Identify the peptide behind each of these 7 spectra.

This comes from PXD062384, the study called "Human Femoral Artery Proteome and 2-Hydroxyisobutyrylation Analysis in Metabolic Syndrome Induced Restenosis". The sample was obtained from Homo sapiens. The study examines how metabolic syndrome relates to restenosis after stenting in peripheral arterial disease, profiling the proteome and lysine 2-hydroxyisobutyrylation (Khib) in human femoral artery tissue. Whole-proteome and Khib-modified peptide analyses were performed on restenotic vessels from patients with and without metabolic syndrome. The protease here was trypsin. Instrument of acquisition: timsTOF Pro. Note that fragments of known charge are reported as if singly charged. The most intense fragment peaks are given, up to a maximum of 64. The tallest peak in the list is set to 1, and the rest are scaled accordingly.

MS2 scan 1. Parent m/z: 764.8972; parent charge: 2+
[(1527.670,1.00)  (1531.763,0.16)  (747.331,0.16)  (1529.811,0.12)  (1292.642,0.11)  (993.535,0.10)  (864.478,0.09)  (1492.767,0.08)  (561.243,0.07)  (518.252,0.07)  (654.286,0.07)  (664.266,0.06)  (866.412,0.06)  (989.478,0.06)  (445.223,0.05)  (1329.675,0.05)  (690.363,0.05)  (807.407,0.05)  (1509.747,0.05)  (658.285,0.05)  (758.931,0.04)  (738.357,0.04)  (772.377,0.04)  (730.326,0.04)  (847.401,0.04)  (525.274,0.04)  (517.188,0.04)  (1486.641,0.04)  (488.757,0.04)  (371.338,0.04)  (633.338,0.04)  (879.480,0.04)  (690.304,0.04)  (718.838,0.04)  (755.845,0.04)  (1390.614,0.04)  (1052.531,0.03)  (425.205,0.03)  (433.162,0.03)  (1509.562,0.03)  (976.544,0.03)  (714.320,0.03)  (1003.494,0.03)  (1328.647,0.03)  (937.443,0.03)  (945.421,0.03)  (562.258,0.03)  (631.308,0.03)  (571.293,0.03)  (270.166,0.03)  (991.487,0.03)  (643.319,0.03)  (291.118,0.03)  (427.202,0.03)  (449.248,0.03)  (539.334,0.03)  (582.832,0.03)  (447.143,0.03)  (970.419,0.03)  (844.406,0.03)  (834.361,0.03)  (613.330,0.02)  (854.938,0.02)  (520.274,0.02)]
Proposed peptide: TVSTFEVQIVDYK (fairly high)
Peak assignments:
  425.205 y3
  488.757 y8-NH3++
  518.252 b5-H2O
  864.478 y7
  993.535 y8
  1328.647 y11

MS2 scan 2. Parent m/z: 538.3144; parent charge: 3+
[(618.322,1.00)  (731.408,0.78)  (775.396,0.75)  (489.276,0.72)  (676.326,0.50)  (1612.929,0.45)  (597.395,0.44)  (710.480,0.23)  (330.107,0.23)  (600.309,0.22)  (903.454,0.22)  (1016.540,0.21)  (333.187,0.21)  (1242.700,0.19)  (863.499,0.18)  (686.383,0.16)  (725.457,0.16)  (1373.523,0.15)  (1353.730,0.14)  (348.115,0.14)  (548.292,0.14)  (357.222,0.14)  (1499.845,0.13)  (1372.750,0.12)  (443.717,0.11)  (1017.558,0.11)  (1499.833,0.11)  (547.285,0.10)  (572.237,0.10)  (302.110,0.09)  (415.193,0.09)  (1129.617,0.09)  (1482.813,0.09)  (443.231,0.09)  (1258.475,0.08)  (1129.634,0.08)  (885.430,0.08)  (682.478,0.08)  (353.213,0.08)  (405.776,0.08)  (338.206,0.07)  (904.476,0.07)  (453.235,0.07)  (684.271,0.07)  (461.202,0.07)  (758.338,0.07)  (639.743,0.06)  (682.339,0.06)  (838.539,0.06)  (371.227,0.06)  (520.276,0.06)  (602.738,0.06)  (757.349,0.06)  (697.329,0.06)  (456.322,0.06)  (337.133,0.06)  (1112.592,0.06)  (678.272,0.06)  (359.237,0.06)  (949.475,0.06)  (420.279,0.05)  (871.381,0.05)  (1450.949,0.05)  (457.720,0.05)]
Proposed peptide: LKEILLQVEDERK (high)
Peak assignments:
  353.213 b3-H2O
  371.227 b3
  443.231 y7-H2O++
  443.717 y7-NH3++
  547.285 y4
  597.395 b5
  676.326 y5
  686.383 y11++
  710.480 b6
  775.396 y6
  838.539 b7
  903.454 y7
  1016.540 y8
  1112.592 y9-NH3
  1129.617 y9
  1242.700 y10
  1353.730 y11-H2O
  1482.813 y12-NH3
  1499.845 y12
  1612.929 precursor

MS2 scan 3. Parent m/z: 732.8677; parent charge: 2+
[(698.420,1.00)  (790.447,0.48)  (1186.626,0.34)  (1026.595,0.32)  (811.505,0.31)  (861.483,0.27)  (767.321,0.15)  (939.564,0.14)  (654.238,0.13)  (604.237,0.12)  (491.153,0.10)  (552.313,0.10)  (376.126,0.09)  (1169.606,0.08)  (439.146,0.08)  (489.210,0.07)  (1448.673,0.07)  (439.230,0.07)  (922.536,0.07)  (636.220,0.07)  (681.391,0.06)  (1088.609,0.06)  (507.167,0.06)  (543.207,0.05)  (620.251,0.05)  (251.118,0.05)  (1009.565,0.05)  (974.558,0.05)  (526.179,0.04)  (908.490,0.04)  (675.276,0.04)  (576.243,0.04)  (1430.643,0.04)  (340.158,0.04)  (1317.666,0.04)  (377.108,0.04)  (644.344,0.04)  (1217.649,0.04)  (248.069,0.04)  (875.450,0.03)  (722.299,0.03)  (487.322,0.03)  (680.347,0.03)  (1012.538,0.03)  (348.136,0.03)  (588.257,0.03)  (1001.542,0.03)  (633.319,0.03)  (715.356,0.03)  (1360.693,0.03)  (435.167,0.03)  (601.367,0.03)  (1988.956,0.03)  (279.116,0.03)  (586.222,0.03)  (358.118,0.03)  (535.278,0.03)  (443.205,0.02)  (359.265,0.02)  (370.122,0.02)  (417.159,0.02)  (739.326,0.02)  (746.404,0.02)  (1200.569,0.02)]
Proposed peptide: FMC[Carbamidomethyl]SQLPNQVLK (high)
Peak assignments:
  248.069 int. C[Carbamidomethyl]S
  279.116 b2
  358.118 int. C[Carbamidomethyl]SQ-H2O
  359.265 y3
  376.126 int. C[Carbamidomethyl]SQ
  439.146 b3
  439.230 int. PNQV
  487.322 y4
  489.210 int. C[Carbamidomethyl]SQL
  507.167 int. MC[Carbamidomethyl]SQ
  526.179 b4
  552.313 int. PNQVL
  601.367 y5
  654.238 b5
  681.391 y6-NH3
  698.420 y6
  739.326 a6
  767.321 b6
  811.505 y7
  922.536 y8-NH3
  939.564 y8
  1009.565 y9-NH3
  1026.595 y9
  1169.606 y10-NH3
  1186.626 y10
  1317.666 y11

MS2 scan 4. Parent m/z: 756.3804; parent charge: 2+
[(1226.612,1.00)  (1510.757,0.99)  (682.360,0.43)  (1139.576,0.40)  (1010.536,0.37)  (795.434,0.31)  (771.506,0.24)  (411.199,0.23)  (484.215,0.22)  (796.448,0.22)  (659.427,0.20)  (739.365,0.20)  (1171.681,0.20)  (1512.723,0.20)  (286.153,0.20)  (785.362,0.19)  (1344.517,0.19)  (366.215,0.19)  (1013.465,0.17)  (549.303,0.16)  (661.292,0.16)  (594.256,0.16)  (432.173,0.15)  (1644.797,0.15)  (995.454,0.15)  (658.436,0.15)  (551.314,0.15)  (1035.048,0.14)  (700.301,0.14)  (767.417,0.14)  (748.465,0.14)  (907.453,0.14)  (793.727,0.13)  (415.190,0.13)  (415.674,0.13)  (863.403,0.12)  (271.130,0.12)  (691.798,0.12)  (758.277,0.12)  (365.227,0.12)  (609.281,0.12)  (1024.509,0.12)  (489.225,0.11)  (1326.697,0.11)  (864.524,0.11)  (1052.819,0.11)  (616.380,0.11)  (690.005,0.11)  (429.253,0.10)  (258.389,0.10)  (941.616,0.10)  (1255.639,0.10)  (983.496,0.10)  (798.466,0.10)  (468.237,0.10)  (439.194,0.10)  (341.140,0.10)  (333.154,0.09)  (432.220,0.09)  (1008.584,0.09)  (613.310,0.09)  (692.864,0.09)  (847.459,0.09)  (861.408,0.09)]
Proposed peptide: WVSESQIMSVAFK (high)
Peak assignments:
  286.153 b2
  432.173 int. SESQ
  484.215 b4-H2O
  551.314 y5
  682.360 y6
  700.301 b6-NH3
  795.434 y7
  1010.536 y9
  1139.576 y10
  1226.612 y11

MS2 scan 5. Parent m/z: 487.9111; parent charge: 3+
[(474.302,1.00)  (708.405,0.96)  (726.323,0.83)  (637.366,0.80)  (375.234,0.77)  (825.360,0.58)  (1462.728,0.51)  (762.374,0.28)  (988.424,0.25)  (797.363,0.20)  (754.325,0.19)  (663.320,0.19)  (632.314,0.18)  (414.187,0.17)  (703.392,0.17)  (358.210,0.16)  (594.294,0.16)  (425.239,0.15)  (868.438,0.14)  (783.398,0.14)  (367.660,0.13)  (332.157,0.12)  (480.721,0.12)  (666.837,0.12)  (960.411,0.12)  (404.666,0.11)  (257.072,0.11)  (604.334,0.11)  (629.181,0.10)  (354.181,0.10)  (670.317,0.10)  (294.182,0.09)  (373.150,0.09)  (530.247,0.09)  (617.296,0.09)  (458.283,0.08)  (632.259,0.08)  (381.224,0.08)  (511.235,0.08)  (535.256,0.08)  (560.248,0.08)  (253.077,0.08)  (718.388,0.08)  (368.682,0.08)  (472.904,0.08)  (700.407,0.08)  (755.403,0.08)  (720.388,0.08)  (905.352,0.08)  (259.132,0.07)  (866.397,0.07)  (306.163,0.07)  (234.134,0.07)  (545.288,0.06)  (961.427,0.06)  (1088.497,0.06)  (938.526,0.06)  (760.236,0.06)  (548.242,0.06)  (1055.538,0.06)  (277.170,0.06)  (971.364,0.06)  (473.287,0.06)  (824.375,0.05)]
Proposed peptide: HRNWC[Carbamidomethyl]AYVVTR (high)
Peak assignments:
  358.210 y3-NH3
  375.234 y3
  404.666 b6-NH3++
  474.302 y4
  594.294 b4
  637.366 y5
  708.405 y6
  726.323 a5
  754.325 b5
  797.363 a6
  825.360 b6
  868.438 y7
  988.424 b7

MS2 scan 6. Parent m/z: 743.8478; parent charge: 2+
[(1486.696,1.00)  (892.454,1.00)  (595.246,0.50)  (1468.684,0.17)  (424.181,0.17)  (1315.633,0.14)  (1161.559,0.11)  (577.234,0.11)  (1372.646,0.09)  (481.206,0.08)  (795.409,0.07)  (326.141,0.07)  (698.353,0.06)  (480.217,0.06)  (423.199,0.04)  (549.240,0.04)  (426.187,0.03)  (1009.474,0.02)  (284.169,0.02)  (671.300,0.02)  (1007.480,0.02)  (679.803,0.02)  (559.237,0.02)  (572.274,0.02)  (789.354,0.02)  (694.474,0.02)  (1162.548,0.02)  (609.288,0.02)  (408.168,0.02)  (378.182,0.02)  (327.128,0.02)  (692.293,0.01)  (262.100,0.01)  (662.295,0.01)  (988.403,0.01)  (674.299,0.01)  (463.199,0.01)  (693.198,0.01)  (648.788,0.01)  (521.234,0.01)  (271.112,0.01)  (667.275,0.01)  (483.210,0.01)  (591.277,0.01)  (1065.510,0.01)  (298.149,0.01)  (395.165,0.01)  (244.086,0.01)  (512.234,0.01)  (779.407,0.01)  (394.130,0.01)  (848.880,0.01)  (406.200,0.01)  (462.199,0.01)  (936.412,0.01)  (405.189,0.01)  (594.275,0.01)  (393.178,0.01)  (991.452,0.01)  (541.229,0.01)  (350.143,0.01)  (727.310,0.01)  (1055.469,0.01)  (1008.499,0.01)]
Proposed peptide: GGGPGPGDPPPSETHK (high)
Peak assignments:
  284.169 y2
  298.149 a5
  326.141 b5
  327.128 int. GPGD
  405.189 b6-H2O
  423.199 b6
  424.181 int. PGPGD
  480.217 b7
  512.234 int. PPSET
  521.234 int. PGPGDP
  572.274 y11-H2O++
  577.234 b8-H2O
  595.246 b8
  609.288 int. PPPSET
  674.299 b9-H2O
  692.293 b9
  698.353 y6
  789.354 b10
  795.409 y7
  892.454 y8
  1007.480 y9
  1161.559 y11
  1315.633 y13
  1372.646 y14
  1486.696 precursor

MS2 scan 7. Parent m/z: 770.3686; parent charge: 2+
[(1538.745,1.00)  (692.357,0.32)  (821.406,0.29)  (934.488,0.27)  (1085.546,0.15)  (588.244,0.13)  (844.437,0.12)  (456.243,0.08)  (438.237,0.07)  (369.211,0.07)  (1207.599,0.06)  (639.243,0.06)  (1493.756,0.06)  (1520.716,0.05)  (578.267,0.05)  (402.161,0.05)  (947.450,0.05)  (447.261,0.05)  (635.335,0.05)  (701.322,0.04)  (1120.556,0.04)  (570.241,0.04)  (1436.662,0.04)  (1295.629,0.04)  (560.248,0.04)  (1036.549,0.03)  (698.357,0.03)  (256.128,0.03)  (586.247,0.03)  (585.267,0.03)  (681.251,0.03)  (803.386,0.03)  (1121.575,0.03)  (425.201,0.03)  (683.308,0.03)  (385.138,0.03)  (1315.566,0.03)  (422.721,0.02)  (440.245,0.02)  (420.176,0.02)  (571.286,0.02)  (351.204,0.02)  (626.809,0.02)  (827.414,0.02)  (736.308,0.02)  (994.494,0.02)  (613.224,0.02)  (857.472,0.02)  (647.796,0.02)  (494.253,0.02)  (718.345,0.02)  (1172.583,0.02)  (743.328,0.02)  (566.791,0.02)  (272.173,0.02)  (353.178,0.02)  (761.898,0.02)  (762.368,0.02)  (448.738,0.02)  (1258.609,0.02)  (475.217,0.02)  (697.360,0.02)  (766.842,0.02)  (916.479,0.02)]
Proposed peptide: SASSSWLEGTSTQAK (high)
Peak assignments:
  402.161 b5-H2O
  420.176 b5
  447.261 y4
  588.244 b6-H2O
  635.335 y6
  692.357 y7
  701.322 b7-H2O
  718.345 y14-NH3++
  803.386 y8-H2O
  821.406 y8
  916.479 y9-H2O
  934.488 y9
  1120.556 y10
  1207.599 y11